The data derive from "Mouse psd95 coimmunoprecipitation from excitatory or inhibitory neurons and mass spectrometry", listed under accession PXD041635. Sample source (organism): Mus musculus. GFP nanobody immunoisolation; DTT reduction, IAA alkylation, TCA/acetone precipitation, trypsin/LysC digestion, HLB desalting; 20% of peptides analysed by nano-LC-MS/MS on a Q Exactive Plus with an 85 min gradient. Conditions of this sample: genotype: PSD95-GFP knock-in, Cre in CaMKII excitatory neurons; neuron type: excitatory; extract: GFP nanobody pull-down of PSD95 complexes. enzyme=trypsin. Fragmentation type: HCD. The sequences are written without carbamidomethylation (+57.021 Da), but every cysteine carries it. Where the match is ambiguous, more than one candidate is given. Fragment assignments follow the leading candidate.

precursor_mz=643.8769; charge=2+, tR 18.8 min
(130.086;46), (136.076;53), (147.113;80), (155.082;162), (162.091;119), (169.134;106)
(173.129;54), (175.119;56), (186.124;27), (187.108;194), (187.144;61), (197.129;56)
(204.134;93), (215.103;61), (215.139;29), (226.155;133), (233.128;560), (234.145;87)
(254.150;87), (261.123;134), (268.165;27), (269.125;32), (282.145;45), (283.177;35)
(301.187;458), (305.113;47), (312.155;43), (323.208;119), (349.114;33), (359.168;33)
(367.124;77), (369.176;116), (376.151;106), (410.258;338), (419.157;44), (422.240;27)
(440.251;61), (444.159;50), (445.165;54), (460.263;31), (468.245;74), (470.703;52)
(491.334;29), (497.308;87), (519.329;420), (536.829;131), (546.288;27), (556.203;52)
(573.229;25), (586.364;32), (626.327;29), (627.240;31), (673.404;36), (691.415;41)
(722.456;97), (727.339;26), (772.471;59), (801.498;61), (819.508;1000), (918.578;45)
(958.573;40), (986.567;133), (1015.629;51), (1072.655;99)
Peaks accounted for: y1-NH3 at 130.086, y1 at 147.113, int. GP at 155.082, int. PV-CO at 169.134, y2-H2O at 186.124, a2 at 187.108, int. PV at 197.129, y2 at 204.134, b2 at 215.103, int. PK at 226.155, int. VGP at 254.150, y3-H2O at 283.177, y3 at 301.187, int. PPK at 323.208, b4 at 369.176, y8++ at 410.258, a5 at 440.251, b5 at 468.245, y5 at 497.308, int. PVPPK at 519.329, y11++ at 536.829, y12++ at 586.364, y7 at 722.456, y8 at 819.508, y9 at 918.578, a10 at 958.573, b10 at 986.567, y10 at 1015.629, y11 at 1072.655
Leading candidate: DVGPVPPKPVPGK
Match confidence: 0.99
Close rivals: none in contention
Modified residues: none; Chemical formula: C60H99N15O16; Calculated mass: 1285.7394 Da; Intensity explained: 66%; Cleavages seen: 10 of 12; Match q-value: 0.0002; Protein match: Disks large homolog 3 (Dlg3, P70175); Location: 81-93; Organism: Mus musculus; Measured neutral mass: 1285.739 Da